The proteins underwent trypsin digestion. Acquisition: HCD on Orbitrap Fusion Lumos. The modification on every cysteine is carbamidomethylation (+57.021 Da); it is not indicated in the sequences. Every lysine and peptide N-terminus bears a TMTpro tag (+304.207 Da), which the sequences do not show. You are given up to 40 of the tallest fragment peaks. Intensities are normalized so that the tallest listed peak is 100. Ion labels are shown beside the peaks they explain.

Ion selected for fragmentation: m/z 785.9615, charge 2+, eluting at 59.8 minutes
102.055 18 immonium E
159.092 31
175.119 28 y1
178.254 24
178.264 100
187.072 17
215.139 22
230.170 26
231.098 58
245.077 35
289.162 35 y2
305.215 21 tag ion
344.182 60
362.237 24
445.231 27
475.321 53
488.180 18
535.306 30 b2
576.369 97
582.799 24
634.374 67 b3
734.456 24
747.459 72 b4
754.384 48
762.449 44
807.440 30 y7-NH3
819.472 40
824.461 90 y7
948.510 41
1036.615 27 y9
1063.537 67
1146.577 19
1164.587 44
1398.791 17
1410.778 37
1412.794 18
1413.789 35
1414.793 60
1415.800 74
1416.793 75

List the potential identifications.
* TEVIPPLVENR | very high

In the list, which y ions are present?
y1, y2, y7 and y9.

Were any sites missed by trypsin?
No, none.

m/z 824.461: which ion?
You are looking at y7 at m/z 824.461, which corresponds to the last 7 residues (PPLVENR), charge 1+.

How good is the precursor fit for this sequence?
Calculated m/z 785.9598 implies an error of +2.1 ppm.